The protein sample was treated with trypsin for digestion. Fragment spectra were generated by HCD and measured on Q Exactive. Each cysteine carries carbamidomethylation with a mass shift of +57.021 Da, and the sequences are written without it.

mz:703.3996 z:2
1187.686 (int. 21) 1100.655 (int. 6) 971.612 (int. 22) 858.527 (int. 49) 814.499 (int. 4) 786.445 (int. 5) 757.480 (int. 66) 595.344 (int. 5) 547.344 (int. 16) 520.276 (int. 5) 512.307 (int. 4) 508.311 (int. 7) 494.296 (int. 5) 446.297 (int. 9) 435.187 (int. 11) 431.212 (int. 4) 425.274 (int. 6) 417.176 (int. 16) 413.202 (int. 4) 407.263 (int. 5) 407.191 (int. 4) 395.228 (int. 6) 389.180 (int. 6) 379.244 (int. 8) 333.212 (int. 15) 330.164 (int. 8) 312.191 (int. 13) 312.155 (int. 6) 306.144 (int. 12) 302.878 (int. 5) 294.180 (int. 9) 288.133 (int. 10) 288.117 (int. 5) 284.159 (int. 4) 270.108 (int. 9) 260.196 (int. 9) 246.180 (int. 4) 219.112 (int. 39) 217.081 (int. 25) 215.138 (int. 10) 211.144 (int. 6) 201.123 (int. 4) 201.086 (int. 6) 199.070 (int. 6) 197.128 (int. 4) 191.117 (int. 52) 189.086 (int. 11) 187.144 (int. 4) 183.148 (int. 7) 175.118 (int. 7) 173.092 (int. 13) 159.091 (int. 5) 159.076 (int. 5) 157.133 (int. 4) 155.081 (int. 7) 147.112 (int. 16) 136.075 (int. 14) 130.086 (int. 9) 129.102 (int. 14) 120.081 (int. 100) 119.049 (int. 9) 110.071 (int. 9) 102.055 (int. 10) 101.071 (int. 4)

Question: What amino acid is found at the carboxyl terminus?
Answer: Lysine, K.

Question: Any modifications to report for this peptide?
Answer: None to report.

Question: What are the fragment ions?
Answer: 147.112 is y1, 246.180 is y2, 333.212 is y3, 446.297 is y4, 547.344 is y5, 757.480 is y7, 379.244 is y7 2+, 858.527 is y8, 971.612 is y9, 1100.655 is y10, 1187.686 is y11, 219.112 is b2, 306.144 is b3, 435.187 is b4, 129.102 is y1-H2O, 130.086 is y1-NH3, 288.133 is b3-H2O, 417.176 is b4-H2O, 191.117 is a2, 407.191 is a4, 159.076 is internal AS, 183.148 is internal PI-CO, 187.144 is internal IT-CO, 189.086 is internal SE-CO, 197.128 is internal IT-H2O, 199.070 is internal SE-H2O, 201.123 is internal IS, 211.144 is internal PI, 215.138 is internal IT, 217.081 is internal SE, 270.108 is internal ASE-H2O, 288.117 is internal ASE, 294.180 is internal ITP-H2O, 312.155 is internal SEI-H2O, 312.191 is internal ITP, 330.164 is internal SEI, 425.274 is internal ITPI, 431.212 is internal SEIT, 512.307 is internal PITIS, 102.055 is imm E, 120.081 is imm F

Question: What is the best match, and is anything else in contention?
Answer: FASEITPITISVK, 99%

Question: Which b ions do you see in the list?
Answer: b2, b3 and b4.

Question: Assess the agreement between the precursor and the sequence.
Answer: A theoretical m/z of 703.4005 puts the error at -1.3 ppm.